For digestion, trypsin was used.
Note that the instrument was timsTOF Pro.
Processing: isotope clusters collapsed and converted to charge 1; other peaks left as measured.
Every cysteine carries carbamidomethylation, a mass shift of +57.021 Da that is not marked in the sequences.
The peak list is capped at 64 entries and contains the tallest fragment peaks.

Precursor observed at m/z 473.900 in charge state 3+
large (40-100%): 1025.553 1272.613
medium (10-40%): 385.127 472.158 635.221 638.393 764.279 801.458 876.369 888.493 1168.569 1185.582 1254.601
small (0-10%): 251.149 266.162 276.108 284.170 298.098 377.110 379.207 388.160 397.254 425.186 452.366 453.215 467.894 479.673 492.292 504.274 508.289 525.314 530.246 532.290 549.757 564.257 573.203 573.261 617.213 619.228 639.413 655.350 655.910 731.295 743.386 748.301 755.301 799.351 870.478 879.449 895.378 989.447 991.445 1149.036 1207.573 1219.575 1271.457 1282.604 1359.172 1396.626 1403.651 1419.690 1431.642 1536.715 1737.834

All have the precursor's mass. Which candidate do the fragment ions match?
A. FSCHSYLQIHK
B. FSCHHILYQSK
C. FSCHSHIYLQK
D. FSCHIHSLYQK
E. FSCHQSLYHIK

A, which is FSCHSYLQIHK. Count of matched b and y ions: 11 for A, 4 for B, 7 for C, 5 for D and 5 for E.

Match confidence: near certain, 99%
Interpreted peaks: 1272.613 (y10); 1025.553 (y8); 1185.582 (y9); 1254.601 (y10-H2O); 888.493 (y7); 385.127 (int SCH); 472.158 (int SCHS); 801.458 (y6); 638.393 (y5); 1168.569 (y9-NH3); 764.279 (b6-H2O); 504.274 (y8-H2O++); 397.254 (y3); 1419.690 (p); 508.289 (y4-NH3); 525.314 (y4); 619.228 (b5); 251.149 (int IH); 298.098 (int CH); 870.478 (y7-H2O); 492.292 (int LQIH); 266.162 (y2-H2O); 284.170 (y2); 379.207 (int QIH); 388.160 (int HSY); 467.894 (p-H2O+++); 895.378 (b7)